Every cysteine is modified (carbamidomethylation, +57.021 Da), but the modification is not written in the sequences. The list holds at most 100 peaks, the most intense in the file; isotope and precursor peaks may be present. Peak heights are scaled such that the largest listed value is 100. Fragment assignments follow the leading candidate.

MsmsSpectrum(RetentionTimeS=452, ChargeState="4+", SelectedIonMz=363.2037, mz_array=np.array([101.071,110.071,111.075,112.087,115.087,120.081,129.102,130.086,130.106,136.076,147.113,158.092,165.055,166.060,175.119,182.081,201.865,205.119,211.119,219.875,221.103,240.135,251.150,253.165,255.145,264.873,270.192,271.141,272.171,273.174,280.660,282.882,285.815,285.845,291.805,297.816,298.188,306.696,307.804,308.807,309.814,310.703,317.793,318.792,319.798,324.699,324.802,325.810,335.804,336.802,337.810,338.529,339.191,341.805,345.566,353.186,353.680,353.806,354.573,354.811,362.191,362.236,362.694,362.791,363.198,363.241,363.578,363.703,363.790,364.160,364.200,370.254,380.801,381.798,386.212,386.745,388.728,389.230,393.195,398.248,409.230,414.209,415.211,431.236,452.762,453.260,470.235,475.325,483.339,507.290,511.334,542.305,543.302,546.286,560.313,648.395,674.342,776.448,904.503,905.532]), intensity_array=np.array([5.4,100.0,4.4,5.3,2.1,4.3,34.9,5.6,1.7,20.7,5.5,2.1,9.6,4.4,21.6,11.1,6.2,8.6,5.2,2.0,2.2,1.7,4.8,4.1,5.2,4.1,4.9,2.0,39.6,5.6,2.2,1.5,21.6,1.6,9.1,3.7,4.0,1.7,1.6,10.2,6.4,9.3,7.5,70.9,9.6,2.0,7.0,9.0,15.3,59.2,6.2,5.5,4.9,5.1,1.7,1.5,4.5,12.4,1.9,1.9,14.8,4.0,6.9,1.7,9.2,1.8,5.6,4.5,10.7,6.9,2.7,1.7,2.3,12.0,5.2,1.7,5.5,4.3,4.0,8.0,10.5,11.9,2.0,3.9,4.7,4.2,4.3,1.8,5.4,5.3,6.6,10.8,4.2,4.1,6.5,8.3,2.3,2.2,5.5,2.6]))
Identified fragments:
- y1 +R, 175.119
- y2 +P, 272.171
- y3 +H, 409.230
- y3^2, 205.119
- y4 +H, 546.286
- y5 +Q, 674.342
- y7^2 +HQ, 470.235
- b2 +LR, 270.192
- b3 +Q, 398.248
- b4 +L, 511.334
- b5 +H, 648.395
- b5^2, 324.699
- b6 +Q, 776.448
- b6^2, 388.728
- b7 +Q, 904.503
- b7^2, 452.762
- y1-NH3, 158.092
- y2-NH3, 255.145
- y6-NH3^2, 393.195
- b2-NH3, 253.165
- a3, 370.254
- a4, 483.339
- Imm-Q, 101.071
- Imm-H, 110.071
- Imm-R-NH3, 112.087
- Imm-H isotope, 111.075
- y2 isotope, 273.174
- b6^2 isotope, 389.230
- b7^2 isotope, 453.260
Interpretation: LRQLHQQHHPR - 99%
Modifications: none
Formula: C62H100N26O15
Theoretical neutral mass: 1448.7861 Da
Mass error: -0.3 ppm
Matched intensity: 34%
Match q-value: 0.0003
Order not shown by the fragments: L1-R2

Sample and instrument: Peptides were produced with trypsin as the protease. Fragmentation used: HCD.